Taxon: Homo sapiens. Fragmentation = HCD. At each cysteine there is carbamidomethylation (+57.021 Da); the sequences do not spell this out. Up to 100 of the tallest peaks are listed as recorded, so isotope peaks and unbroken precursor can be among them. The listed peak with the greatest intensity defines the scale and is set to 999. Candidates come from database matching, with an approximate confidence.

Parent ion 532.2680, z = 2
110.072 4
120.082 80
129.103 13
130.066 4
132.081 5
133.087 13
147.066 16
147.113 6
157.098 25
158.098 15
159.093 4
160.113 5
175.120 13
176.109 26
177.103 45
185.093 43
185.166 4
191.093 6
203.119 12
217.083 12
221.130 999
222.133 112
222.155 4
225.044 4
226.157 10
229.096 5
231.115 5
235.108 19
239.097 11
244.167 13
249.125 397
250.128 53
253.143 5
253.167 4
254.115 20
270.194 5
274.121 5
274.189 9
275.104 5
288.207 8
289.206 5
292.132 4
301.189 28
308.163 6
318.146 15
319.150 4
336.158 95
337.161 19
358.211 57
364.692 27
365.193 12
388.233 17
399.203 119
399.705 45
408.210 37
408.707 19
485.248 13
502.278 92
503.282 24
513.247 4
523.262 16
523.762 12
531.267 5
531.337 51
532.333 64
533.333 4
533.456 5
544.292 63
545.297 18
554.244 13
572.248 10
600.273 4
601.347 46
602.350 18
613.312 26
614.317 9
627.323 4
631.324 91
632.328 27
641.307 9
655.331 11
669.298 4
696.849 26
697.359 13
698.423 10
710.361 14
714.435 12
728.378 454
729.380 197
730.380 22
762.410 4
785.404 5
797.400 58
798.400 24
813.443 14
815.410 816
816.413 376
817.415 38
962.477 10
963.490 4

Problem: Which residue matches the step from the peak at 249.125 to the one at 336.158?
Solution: The step is 87.033; serine (S) has residue mass 87.032 and matches it.

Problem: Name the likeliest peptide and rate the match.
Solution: TFSPSWGGPK - very high, 99%

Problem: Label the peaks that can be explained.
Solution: 147.11 (y1) | 244.17 (y2) | 301.19 (y3) | 358.21 (y4) | 544.29 (y5) | 631.32 (y6) | 728.38 (y7) | 364.69 (y7²⁺) | 815.41 (y8) | 408.21 (y8²⁺) | 962.48 (y9) | 249.13 (b2) | 336.16 (b3) | 129.10 (y1-H2O) | 226.16 (y2-H2O) | 613.31 (y6-H2O) | 710.36 (y7-H2O) | 797.40 (y8-H2O) | 399.20 (y8-H2O²⁺) | 231.12 (b2-H2O) | 318.15 (b3-H2O) | 221.13 (a2) | 308.16 (a3) | 523.26 (parent-H2O²⁺) | 157.10 (int. SP-CO) | 185.09 (int. SP) | 235.11 (int. FS) | 274.12 (int. SW) | 120.08 (imm(F)) | 159.09 (imm(W)) | 222.13 (a2 isotope) | 250.13 (b2 isotope) | 319.15 (b3-H2O isotope) | 337.16 (b3 isotope) | 365.19 (y7²⁺ isotope) | 399.71 (y8-H2O²⁺ isotope) | 408.71 (y8²⁺ isotope) | 523.76 (parent-H2O²⁺ isotope) | 545.30 (y5 isotope) | 614.32 (y6-H2O isotope) | 632.33 (y6 isotope) | 729.38 (y7 isotope) | 730.38 (y7 2nd isotope) | 798.40 (y8-H2O isotope) | 816.41 (y8 isotope) | 817.42 (y8 2nd isotope)